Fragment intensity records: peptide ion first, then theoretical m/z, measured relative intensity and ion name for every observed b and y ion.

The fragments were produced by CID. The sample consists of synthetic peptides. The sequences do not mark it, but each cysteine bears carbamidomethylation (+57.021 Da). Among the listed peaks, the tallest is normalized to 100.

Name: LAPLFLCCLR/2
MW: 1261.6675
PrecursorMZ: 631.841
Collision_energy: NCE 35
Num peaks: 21
185.128 1 b2
282.181 1 b3
288.203 1 y2
361.178 1 y5(2+)
395.265 1 b4
434.712 1 y6(2+)
448.234 2 y3
491.254 1 y7(2+)
539.780 100 y8(2+)
542.334 4 b5
575.299 3 y9(2+)
608.264 7 y4
655.418 5 b6
721.348 7 y5
815.448 2 b7
868.417 10 y6
975.479 1 b8
981.501 1 y7
1078.554 6 y8
1088.563 2 b9
1149.591 1 y9

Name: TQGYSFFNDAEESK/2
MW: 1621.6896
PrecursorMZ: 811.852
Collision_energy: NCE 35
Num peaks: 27
230.114 7 b2
234.145 3 y2
287.135 12 b3
363.187 7 y3
450.198 13 b4
470.206 2 y8(2+)
492.230 9 y4
537.230 4 b5
563.267 16 y5
587.257 1 y10(2+)
678.294 16 y6
684.299 9 b6
697.299 10 y12(2+)
761.328 6 y13(2+)
792.337 38 y7
831.367 5 b7
939.405 61 y8
945.410 5 b8
1060.437 10 b9
1086.474 52 y9
1131.474 2 b10
1173.506 95 y10
1260.517 13 b11
1336.569 16 y11
1389.559 6 b12
1393.591 100 y12
1476.591 2 b13

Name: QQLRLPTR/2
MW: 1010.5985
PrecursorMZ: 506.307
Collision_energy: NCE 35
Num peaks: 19
175.119 100 y1
243.655 3 y4(2+)
257.124 5 b2
276.167 10 y2
320.200 3 b5(2+)
321.706 2 y5(2+)
370.208 8 b3
373.219 48 y3
378.248 10 y6(2+)
419.251 12 b7(2+)
442.277 35 y7(2+)
486.303 65 y4
526.310 17 b4
639.394 19 b5
642.405 11 y5
736.446 14 b6
755.489 8 y6
837.494 74 b7
883.547 19 y7

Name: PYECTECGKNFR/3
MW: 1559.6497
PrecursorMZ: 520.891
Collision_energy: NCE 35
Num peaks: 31
161.597 1 y2(2+)
175.119 1 y1
261.123 10 b2
282.666 1 y4(2+)
311.177 1 y5(2+)
322.187 2 y2
390.166 5 b3
391.192 16 y6(2+)
436.230 6 y3
455.714 2 y7(2+)
506.237 5 y8(2+)
550.197 1 b4
563.221 1 b9(2+)
564.325 1 y4
586.253 18 y9(2+)
620.242 1 b10(2+)
621.347 6 y5
650.774 100 y10(2+)
651.244 100 b5
693.776 1 b11(2+)
732.306 78 y11(2+)
780.287 3 b6
781.377 7 y6
910.420 2 y7
940.318 1 b7
997.339 1 b8
1011.468 2 y8
1125.434 1 b9
1171.498 1 y9
1239.477 1 b10
1300.541 1 y10

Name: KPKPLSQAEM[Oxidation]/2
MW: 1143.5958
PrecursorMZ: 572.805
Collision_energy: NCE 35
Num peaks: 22
166.053 8 y1
226.155 36 b2
295.096 6 y2
354.250 17 b3
366.133 12 y3
390.242 1 b7(2+)
425.761 5 b8(2+)
451.303 1 b4
460.231 1 y8(2+)
490.282 42 b9(2+)
494.192 4 y4
508.758 25 y9(2+)
564.387 100 b5
581.224 3 y5
651.419 8 b6
694.308 2 y6
779.477 19 b7
791.360 41 y7
850.515 32 b8
919.455 38 y8
979.557 47 b9
1016.508 9 y9

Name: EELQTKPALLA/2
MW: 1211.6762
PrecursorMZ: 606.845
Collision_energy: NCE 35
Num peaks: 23
203.139 10 y2
259.092 5 b2
316.223 2 y3
357.231 2 y7(2+)
372.177 4 b3
421.261 4 y8(2+)
449.237 2 b8(2+)
477.803 15 y9(2+)
484.313 22 y5
500.235 8 b4
505.779 11 b9(2+)
542.324 3 y10(2+)
562.322 100 b10(2+)
601.283 1 b5
612.408 6 y6
713.456 32 y7
729.378 7 b6
826.430 1 b7
841.514 13 y8
897.468 2 b8
954.598 11 y9
1010.552 22 b9
1123.636 1 b10

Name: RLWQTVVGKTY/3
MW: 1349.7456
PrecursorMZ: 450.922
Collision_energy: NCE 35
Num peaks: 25
182.081 10 y1
206.116 1 y3(2+)
270.192 5 b2
283.129 1 y2
284.160 7 y5(2+)
292.669 2 b4(2+)
333.695 2 y6(2+)
343.193 7 b5(2+)
384.219 19 y7(2+)
392.727 65 b6(2+)
411.224 1 y3
442.261 41 b7(2+)
456.272 1 b3
468.245 23 y4
534.819 1 b9(2+)
541.287 2 y9(2+)
567.314 100 y5
584.330 4 b4
585.343 6 b10(2+)
666.382 3 y6
685.378 9 b5
767.430 2 y7
784.446 7 b6
883.515 1 b7
940.536 1 b8

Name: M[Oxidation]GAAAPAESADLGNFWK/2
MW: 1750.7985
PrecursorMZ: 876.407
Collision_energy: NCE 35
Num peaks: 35
276.101 3 b3
333.192 1 y2
347.138 4 b4
418.175 16 b5
475.740 1 y8(2+)
480.261 1 y3
515.228 1 b6
519.256 1 y9(2+)
586.265 1 b7
594.303 1 y4
619.296 1 y11(2+)
651.325 7 y5
667.822 5 y12(2+)
703.341 3 y13(2+)
715.308 3 b8
738.859 1 y14(2+)
764.409 6 y6
774.378 1 y15(2+)
802.340 2 b9
879.436 1 y7
950.473 3 y8
988.404 4 b11
1037.505 10 y9
1101.488 3 b12
1158.510 1 b13
1166.548 4 y10
1237.585 2 y11
1272.552 2 b14
1334.638 100 y12
1405.675 14 y13
1419.621 3 b15
1476.712 9 y14
1547.749 1 y15
1604.770 1 y16
1605.700 1 b16

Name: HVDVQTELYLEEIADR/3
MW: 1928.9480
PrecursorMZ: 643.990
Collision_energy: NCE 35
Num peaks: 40
226.119 1 b4(2+)
237.135 1 b2
290.146 27 y2
290.148 27 b5(2+)
302.158 1 y5(2+)
352.162 1 b3
361.183 20 y3
366.680 1 y6(2+)
405.193 1 b7(2+)
423.222 3 y7(2+)
451.230 1 b4
461.735 8 b8(2+)
474.267 13 y4
504.753 5 y8(2+)
543.267 25 b9(2+)
561.295 3 y9(2+)
579.289 3 b5
599.809 30 b10(2+)
603.310 16 y5
664.330 14 b11(2+)
680.336 1 b6
728.851 31 b12(2+)
732.352 21 y6
740.370 1 y12(2+)
785.393 59 b13(2+)
789.904 1 y13(2+)
809.379 8 b7
820.912 100 b14(2+)
845.436 10 y7
847.418 1 y14(2+)
878.425 9 b15(2+)
896.952 1 y15(2+)
922.463 12 b8
1008.500 6 y8
1085.526 10 b9
1121.584 1 y9
1198.610 3 b10
1327.653 1 b11
1351.674 1 y11
1456.695 1 b12

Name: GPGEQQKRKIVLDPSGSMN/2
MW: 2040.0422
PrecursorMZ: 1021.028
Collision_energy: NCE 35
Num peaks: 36
351.133 1 y3
408.155 1 y4
469.204 1 b5
495.187 1 y5
561.823 1 b10(2+)
592.240 55 y6
597.263 1 b6
611.357 1 b11(2+)
658.853 1 y12(2+)
667.899 1 b12(2+)
707.266 5 y7
725.358 10 b7
725.412 10 b13(2+)
773.939 1 b14(2+)
817.455 3 b15(2+)
820.351 2 y8
881.459 1 b8
889.481 6 b17(2+)
915.481 1 y16(2+)
919.419 3 y9
943.991 6 y17(2+)
955.002 22 b18(2+)
992.518 1 y18(2+)
1009.554 1 b9
1032.503 1 y10
1122.638 7 b10
1160.598 1 y11
1221.706 8 b11
1316.699 2 y12
1334.790 11 b12
1444.794 1 y13
1449.817 100 b13
1546.870 1 b14
1572.853 1 y14
1700.911 1 y15
1886.975 1 y17

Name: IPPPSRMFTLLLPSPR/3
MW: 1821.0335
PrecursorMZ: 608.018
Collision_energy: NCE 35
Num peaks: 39
175.119 1 y1
180.106 1 y3(2+)
211.144 3 b2
228.632 1 y4(2+)
272.172 1 y2
285.174 1 y5(2+)
308.197 1 b3
324.695 1 b6(2+)
359.204 1 y3
390.215 1 b7(2+)
398.258 1 y7(2+)
405.250 1 b4
448.782 1 y8(2+)
456.257 15 y4
463.749 1 b8(2+)
492.282 1 b5
514.273 2 b9(2+)
522.316 2 y9(2+)
569.341 5 y5
570.815 49 b10(2+)
587.836 1 y10(2+)
627.357 12 b11(2+)
648.383 1 b6
682.425 2 y6
683.899 18 b12(2+)
709.403 1 y12(2+)
732.426 1 b13(2+)
757.929 5 y13(2+)
795.509 1 y7
806.456 100 y14(2+)
824.468 1 b15(2+)
854.982 4 y15(2+)
896.556 1 y8
926.492 1 b8
1027.539 1 b9
1043.625 1 y9
1140.623 1 b10
1253.708 1 b11
1366.792 1 b12